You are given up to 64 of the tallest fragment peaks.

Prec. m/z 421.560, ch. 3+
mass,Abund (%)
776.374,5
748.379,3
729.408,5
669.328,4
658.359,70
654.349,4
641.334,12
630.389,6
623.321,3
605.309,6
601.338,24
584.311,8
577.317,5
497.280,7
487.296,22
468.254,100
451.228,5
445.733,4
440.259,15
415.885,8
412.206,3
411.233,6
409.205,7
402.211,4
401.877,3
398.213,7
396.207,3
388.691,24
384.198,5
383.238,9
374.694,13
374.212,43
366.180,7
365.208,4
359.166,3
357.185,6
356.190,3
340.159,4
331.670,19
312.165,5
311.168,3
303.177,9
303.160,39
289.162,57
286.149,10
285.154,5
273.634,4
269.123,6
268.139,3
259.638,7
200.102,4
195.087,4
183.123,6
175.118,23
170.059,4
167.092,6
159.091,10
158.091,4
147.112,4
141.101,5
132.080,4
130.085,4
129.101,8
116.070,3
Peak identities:
- y1, 175.118
- y2, 303.177
- y3, 374.212
- y4, 487.296
- y5, 601.338
- y6, 658.359
- y7 2+, 398.213
- b1, 183.123
- b2, 312.165
- b3, 411.233
- b4, 468.254
- b5, 605.309
- b5 2+, 303.160
- b6 2+, 331.670
- b7, 776.374
- b7 2+, 388.691
- y1-NH3, 158.091
- y2-NH3, 286.149
- y3-NH3, 357.185
- y5-NH3, 584.311
- y6-NH3, 641.334
- b4-NH3, 451.228
- a3, 383.238
- a4, 440.259
- a5, 577.317
- a7, 748.379
- parent-NH3 3+, 415.885
- int(GH-CO), 167.092
- int(GH), 195.087
- int(AQ), 200.102
- int(GNL), 285.154
- int(GNLA), 356.190
Possible sequences:
  [+26.0157]-REVGHGNLAQR: fairly confident, 85%
Explained intensity: 71%
Cleavages seen: 10 of 10
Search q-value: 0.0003
From protein: Polyribonucleotide nucleotidyltransferase (pnp, A5FJZ1)
Order not shown by the fragments: none

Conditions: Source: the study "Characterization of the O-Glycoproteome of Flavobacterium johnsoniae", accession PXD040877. The biological source of the sample is Flavobacterium johnsoniae UW101. Recorded for this sample: strain: UW101; material: soluble fraction; extract: SDS-PAGE gel bands, trypsin digest. Proteolysis was carried out with trypsin. Analysis was carried out on Orbitrap Fusion Lumos.